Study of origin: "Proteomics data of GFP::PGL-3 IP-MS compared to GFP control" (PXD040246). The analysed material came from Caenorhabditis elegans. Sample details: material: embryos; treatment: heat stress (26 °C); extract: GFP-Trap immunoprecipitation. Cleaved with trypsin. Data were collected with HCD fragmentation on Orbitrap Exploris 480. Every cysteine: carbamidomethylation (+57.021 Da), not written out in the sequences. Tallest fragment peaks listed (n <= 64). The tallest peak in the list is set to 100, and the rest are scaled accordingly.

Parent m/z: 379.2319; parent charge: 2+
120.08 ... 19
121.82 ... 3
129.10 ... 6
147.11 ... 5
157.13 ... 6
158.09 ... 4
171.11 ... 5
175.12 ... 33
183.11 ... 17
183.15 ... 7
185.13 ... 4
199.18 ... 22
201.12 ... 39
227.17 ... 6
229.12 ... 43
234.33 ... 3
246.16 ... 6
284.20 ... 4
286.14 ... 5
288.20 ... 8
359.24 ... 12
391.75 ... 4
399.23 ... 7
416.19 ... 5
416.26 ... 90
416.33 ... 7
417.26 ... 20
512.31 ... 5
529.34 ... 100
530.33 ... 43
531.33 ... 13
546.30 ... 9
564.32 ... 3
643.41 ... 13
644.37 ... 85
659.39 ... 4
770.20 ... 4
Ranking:
* LDGLLAR	confident
Molecular formula: C33H60N10O10
Theoretical neutral mass: 756.4494 Da
Mass error: -0.2 ppm
Cleavages seen: 6 of 6
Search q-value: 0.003
Source protein: Protein kinase domain-containing protein (C14A4.13, G5EFC2)
Species: Caenorhabditis elegans
Neutral mass: 756.449 Da
Stretches of unproven order: none
Peaks accounted for: 175.12 [y1] | 246.16 [y2] | 359.24 [y3] | 529.34 [y5] | 644.37 [y6] | 229.12 [b2] | 286.14 [b3] | 512.31 [b5] | 158.09 [y1-17] | 201.12 [a2] | 157.13 [internal-LA-28] | 171.11 [internal-GL] | 185.13 [internal-LA] | 199.18 [internal-LL-28] | 227.17 [internal-LL] | 284.20 [internal-GLL]